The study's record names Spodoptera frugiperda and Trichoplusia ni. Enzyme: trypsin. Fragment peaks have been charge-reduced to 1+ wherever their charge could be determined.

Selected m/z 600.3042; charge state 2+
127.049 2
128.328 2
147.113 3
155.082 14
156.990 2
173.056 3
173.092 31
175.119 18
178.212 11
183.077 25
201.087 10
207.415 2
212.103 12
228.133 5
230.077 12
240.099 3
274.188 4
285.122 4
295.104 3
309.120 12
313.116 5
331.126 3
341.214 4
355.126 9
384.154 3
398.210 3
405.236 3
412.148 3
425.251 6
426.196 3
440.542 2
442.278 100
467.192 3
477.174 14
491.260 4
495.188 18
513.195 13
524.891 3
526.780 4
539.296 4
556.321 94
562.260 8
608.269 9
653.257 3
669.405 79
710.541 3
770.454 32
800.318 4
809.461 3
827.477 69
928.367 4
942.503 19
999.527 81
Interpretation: EAGDGTINPAVR - high, 99%
PTMs: none
Formula: C49H82N16O19
Precursor error: -0.3 ppm
Intensity explained: 82%
Backbone bonds with an ion: 9 of 11
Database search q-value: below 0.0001
Observed mass: 1198.594 Da
Order taken from the database: E1-A2, P9-A10
Annotation: 173.056 is internal GD, 173.092 is a2, 175.119 is y1, 183.077 is b2-H2O, 201.087 is b2, 212.103 is internal NP, 228.133 is internal IN, 230.077 is internal GDG, 240.099 is b3-H2O, 274.188 is y2, 331.126 is internal GDGT, 355.126 is b4-H2O, 405.236 is y8-H2O++, 412.148 is b5-H2O, 425.251 is y4-NH3, 442.278 is y4, 491.260 is y10-H2O++, 513.195 is b6-H2O, 526.780 is y11-H2O++, 539.296 is y5-NH3, 556.321 is y5, 669.405 is y6, 770.454 is y7, 809.461 is y8-H2O, 827.477 is y8, 942.503 is y9, 999.527 is y10